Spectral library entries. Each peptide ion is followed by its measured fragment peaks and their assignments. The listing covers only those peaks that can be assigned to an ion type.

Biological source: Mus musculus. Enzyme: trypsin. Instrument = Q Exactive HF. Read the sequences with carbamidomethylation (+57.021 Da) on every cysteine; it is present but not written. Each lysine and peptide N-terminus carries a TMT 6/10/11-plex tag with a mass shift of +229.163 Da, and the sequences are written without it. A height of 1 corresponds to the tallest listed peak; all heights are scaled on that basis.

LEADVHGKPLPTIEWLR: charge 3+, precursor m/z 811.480
<peaks>
Ion at 110.072, int. 0.205 [imm. H];
Ion at 158.093, int. 0.050 [y1-17];
Ion at 159.092, int. 0.070 [imm. W];
Ion at 175.119, int. 0.256 [y1];
Ion at 230.171, int. 1.000 [tag ion];
Ion at 288.204, int. 0.117 [y2];
Ion at 315.260, int. 0.143 [a1];
Ion at 343.255, int. 0.224 [b1];
Ion at 472.297, int. 0.072 [b2];
Ion at 474.284, int. 0.067 [y3];
Ion at 654.888, int. 0.076 [b8^2];
Ion at 658.362, int. 0.272 [b4];
Ion at 757.432, int. 0.073 [b5];
Ion at 914.513, int. 0.076 [y7];
Ion at 1124.648, int. 0.187 [y9]
</peaks>
Match confidence: near certain

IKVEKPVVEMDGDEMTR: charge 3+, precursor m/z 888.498
<peaks>
Ion at 104.053, int. 0.031 [imm. M];
Ion at 112.088, int. 0.058 [imm. R-17];
Ion at 158.093, int. 0.068 [y1-17];
Ion at 175.119, int. 0.279 [y1];
Ion at 197.129, int. 0.034 [internal PV];
Ion at 230.170, int. 1.000 [tag ion];
Ion at 259.140, int. 0.078 [y2-17];
Ion at 276.167, int. 0.038 [y2];
Ion at 315.260, int. 0.095 [a1];
Ion at 343.254, int. 0.124 [b1];
Ion at 407.207, int. 0.101 [y3];
Ion at 536.250, int. 0.383 [y4];
Ion at 643.446, int. 0.179 [b5^2];
Ion at 672.518, int. 0.036 [a2];
Ion at 700.512, int. 0.137 [b2];
Ion at 708.299, int. 0.437 [y6];
Ion at 741.505, int. 0.107 [b7^2];
Ion at 791.040, int. 0.070 [b8^2];
Ion at 799.580, int. 0.060 [b3];
Ion at 855.561, int. 0.053 [b9^2];
Ion at 928.623, int. 0.100 [b4];
Ion at 954.369, int. 0.073 [y8];
Ion at 978.595, int. 0.084 [b11^2];
Ion at 1064.621, int. 0.102 [b13^2];
Ion at 1083.410, int. 0.052 [y9];
Ion at 1182.478, int. 0.063 [y10];
Ion at 1378.599, int. 0.120 [y12]
</peaks>
Match confidence: near certain

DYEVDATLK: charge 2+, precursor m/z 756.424
<peaks>
Ion at 136.076, int. 0.053 [imm. Y];
Ion at 230.170, int. 1.000 [tag ion];
Ion at 345.197, int. 0.188 [b1];
Ion at 376.276, int. 0.285 [y1];
Ion at 480.267, int. 0.055 [a2];
Ion at 489.360, int. 0.064 [y2];
Ion at 609.310, int. 0.063 [a3];
Ion at 637.304, int. 0.188 [b3];
Ion at 661.445, int. 0.097 [y4];
Ion at 851.400, int. 0.185 [b5];
Ion at 922.437, int. 0.054 [b6]
</peaks>
Match confidence: near certain

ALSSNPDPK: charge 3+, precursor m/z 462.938
<peaks>
Ion at 230.170, int. 0.899 [tag ion];
Ion at 237.168, int. 0.105 [y2^2];
Ion at 273.213, int. 0.188 [a1];
Ion at 301.208, int. 0.609 [b1];
Ion at 376.276, int. 0.503 [y1];
Ion at 386.297, int. 0.053 [a2];
Ion at 414.292, int. 0.272 [b2];
Ion at 473.329, int. 1.000 [y2];
Ion at 483.313, int. 0.055 [b3-18];
Ion at 501.324, int. 0.220 [b3];
Ion at 560.361, int. 0.080 [a4];
Ion at 570.346, int. 0.171 [b4-18];
Ion at 588.356, int. 0.198 [b4];
Ion at 674.404, int. 0.100 [a5];
Ion at 684.390, int. 0.032 [b5-18];
Ion at 702.400, int. 0.179 [b5]
</peaks>
Match confidence: near certain

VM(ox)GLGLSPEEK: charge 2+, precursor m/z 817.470
<peaks>
Ion at 230.170, int. 1.000 [tag ion];
Ion at 301.244, int. 0.532 [a1];
Ion at 329.239, int. 0.179 [b1];
Ion at 376.276, int. 0.296 [y1];
Ion at 412.276, int. 0.061 [b2-64];
Ion at 469.298, int. 0.106 [b3-64];
Ion at 505.319, int. 0.116 [y2];
Ion at 582.382, int. 0.082 [b4-64];
Ion at 639.406, int. 0.158 [b5-64];
Ion at 703.402, int. 0.035 [b5];
Ion at 731.415, int. 0.374 [y4];
Ion at 752.488, int. 0.107 [b6-64];
Ion at 785.467, int. 0.226 [precursor-64^2];
Ion at 839.518, int. 0.106 [b7-64];
Ion at 988.552, int. 0.098 [y7];
Ion at 1241.690, int. 0.081 [y10-64]
</peaks>
Match confidence: near certain

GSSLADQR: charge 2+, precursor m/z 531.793
<peaks>
Ion at 101.072, int. 0.029 [imm. Q];
Ion at 112.087, int. 0.072 [imm. R-17];
Ion at 157.109, int. 0.035 [y1-18];
Ion at 158.093, int. 0.100 [y1-17];
Ion at 175.119, int. 0.277 [y1];
Ion at 187.072, int. 0.010 [internal AD];
Ion at 230.170, int. 0.179 [tag ion];
Ion at 244.094, int. 0.029 [internal DQ];
Ion at 259.198, int. 0.012 [a1];
Ion at 285.167, int. 0.082 [y2-18];
Ion at 286.151, int. 0.201 [y2-17];
Ion at 287.192, int. 0.046 [b1];
Ion at 303.178, int. 1.000 [y2];
Ion at 346.229, int. 0.046 [a2];
Ion at 374.224, int. 0.066 [b2];
Ion at 401.178, int. 0.011 [y3-17];
Ion at 433.262, int. 0.060 [a3];
Ion at 443.246, int. 0.036 [b3-18];
Ion at 461.256, int. 0.229 [b3];
Ion at 546.345, int. 0.126 [a4];
Ion at 556.331, int. 0.027 [b4-18];
Ion at 574.341, int. 0.225 [b4];
Ion at 617.383, int. 0.039 [a5];
Ion at 645.377, int. 0.103 [b5];
Ion at 760.405, int. 0.339 [b6]
</peaks>
Match confidence: near certain